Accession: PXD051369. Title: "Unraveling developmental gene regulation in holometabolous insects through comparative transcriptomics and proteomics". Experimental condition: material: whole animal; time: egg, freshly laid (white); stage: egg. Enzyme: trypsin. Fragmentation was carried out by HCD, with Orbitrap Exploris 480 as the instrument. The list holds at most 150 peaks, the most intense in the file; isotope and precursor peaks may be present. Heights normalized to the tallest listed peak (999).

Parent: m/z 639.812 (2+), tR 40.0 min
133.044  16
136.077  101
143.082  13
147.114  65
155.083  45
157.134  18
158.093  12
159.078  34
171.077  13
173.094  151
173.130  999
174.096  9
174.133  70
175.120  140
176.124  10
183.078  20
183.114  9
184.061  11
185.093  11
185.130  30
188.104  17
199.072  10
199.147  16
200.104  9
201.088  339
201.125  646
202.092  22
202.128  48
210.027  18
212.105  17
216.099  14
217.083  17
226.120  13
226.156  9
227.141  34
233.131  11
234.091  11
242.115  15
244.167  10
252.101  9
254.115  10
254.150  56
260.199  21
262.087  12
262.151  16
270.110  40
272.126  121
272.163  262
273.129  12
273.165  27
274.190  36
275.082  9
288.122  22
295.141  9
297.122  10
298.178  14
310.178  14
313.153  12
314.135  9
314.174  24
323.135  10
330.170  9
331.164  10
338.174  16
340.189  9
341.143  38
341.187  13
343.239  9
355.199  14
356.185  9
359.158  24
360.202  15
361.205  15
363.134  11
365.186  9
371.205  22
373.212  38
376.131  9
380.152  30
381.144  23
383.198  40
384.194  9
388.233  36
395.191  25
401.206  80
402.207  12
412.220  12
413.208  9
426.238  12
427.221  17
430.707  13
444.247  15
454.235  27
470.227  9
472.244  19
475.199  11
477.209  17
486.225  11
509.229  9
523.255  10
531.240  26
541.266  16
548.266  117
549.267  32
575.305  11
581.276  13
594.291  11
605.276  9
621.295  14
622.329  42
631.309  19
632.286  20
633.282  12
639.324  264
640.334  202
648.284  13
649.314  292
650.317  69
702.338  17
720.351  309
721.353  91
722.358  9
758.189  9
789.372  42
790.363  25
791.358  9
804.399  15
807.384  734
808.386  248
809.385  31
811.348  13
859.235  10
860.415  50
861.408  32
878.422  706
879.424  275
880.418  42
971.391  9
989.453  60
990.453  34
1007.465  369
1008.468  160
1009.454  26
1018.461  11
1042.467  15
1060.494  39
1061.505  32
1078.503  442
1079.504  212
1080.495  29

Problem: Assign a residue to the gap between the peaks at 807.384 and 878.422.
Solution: Delta = 71.038; match: alanine (A) (residue mass 71.037).

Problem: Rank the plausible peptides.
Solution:
  SLAEASATC[+57.0215]NVR	0.99

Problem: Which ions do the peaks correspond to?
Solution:
173.130,a2
807.384,y7
878.422,y8
201.125,b2
1078.503,y10
1007.465,y9
201.088,int. AE
720.351,y6
649.314,y5
879.424,y8 iso1
272.163,b3
808.386,y7 iso1
1079.504,y10 iso1
1008.468,y9 iso1
173.094,int. AT
175.120,y1
272.126,int. AEA
548.266,y4
721.353,y6 iso1
401.206,b4
174.133,a2 iso1
650.317,y5 iso1
989.453,y9-H2O
254.150,b3-H2O
860.415,y8-H2O
202.128,b2 iso1
155.083,int. AT-H2O
789.372,y7-H2O
270.110,int. EAS-H2O
383.198,b4-H2O
1060.494,y10-H2O
373.212,a4
274.190,y2
388.233,y3
159.078,int. AS
990.453,y9-H2O iso1
549.267,y4 iso1
1061.505,y10-H2O iso1
809.385,y7 iso2
185.130,int. LA
454.235,b5-H2O
273.165,b3 iso1
531.240,y4-NH3
790.363,y7-NH3
395.191,y7-H2O(2+)
359.158,int. AEAS
314.174,int. LAE
371.205,y3-NH3
202.092,int. AE iso1
288.122,int. EAS
183.078,int. AE-H2O
632.286,y5-NH3
631.309,y5-H2O
472.244,b5
157.134,int. LA-CO
702.338,y6-H2O
541.266,b6-H2O
133.044,C(cam) immonium
444.247,a5
430.707,y8-H2O(2+)
262.087,int. TC[+57.0215]
402.207,b4 iso1
273.129,int. AEA iso1
158.093,y1-NH3
475.199,int. TC[+57.0215]NV
234.091,int. TC[+57.0215]-CO
254.115,int. AEA-H2O
331.164,int. ASAT
244.167,a3
176.124,y1 iso1
174.096,int. AT iso1
183.114,b2-H2O
275.082,int. C[+57.0215]N
722.358,y6 iso2
376.131,int. TC[+57.0215]N

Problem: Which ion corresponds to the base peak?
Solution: The peak at m/z 173.130 comes from a2, that is, the first 2 residues (SL), charge 1+, minus CO.

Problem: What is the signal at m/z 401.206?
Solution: The ion observed at m/z 401.206 is b4. It represents the first 4 residues (SLAE), charge 1+.